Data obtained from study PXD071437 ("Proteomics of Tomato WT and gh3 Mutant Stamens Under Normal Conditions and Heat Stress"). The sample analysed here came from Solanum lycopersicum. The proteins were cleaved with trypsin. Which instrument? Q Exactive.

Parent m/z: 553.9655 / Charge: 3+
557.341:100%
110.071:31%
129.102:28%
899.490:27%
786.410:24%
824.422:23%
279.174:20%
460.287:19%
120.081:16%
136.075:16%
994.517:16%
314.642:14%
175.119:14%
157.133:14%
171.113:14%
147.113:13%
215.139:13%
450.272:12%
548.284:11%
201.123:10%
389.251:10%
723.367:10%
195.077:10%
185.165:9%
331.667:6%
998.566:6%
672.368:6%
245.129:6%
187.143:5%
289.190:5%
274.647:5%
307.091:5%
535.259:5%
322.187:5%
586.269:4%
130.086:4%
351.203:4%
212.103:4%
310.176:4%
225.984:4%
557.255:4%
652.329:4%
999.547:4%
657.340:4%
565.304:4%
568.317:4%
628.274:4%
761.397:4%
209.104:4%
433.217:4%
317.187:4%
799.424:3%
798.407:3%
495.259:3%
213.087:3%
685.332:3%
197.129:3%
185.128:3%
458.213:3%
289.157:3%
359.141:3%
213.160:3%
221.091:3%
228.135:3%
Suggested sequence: NPELAHVLNDPATLR [0.99]
PTMs: none
Precursor error: +0.4 ppm
Explained intensity: 57%
Cleavages seen: 10 of 14
Interpreted peaks: 110.071 immonium H; 157.133 internal LA-CO; 175.119 y1; 185.128 internal LA; 185.165 internal VL-CO; 187.143 internal TL-CO; 195.077 b2-NH3; 197.129 internal TL-H2O; 209.104 internal AH; 212.103 b2; 213.087 internal DP; 213.160 internal VL; 215.139 internal TL; 228.135 internal LN; 279.174 y5^2; 322.187 internal LAH; 331.667 b6^2; 389.251 y3; 460.287 y4; 548.284 prec-NH3^3; 557.341 y5; 568.317 y10^2; 672.368 y6; 761.397 b7; 786.410 y7; 899.490 y8; 998.566 y9